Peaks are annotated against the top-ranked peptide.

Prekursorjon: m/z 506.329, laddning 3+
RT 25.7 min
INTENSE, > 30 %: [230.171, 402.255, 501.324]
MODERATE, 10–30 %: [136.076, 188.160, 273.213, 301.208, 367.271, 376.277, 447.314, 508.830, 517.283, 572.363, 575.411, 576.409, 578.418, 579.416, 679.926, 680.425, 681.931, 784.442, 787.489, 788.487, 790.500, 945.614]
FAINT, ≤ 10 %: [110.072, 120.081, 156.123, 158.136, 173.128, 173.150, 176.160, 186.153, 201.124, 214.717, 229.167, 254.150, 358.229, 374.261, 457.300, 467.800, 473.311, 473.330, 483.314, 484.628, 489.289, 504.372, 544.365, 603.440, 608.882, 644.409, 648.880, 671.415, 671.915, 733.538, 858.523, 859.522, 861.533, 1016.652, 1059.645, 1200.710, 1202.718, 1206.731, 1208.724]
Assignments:
y1 +K[TMT6plex]: 376.277
y2 +K[TMT6plex]: 733.538
y2^2+: 367.271
y4 +PD: 945.614
y4^2+: 473.311
y5 +A: 1016.652
y5^2+: 508.830
y7^2+ +TV: 608.882
b1 +[TMT6plex]-A: 301.208
b2 +T: 402.255
b3 +V: 501.324
b4 +A: 572.363
b6 +PD: 784.442
b3-H2O: 483.314
a1: 273.213
a2: 374.261
a3: 473.330
a4: 544.365
tag ion: 230.171
Candidates: {"[TMT6plex]-ATVAPDK[TMT6plex]K[TMT6plex]": "confident"}
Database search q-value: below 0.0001
Taxon: Mus musculus
Observed mass: 1515.965 Da
Residues whose order the peaks leave open: P5-D6

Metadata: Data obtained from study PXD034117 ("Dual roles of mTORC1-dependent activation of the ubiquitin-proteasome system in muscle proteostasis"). Sample organism: Mus musculus. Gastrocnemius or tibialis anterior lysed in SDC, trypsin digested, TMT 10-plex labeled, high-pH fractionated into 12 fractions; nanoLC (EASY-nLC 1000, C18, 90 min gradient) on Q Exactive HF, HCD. Conditions of this sample: material: skeletal muscle. Digestion: trypsin. Mass spectrometer used: Q Exactive HF.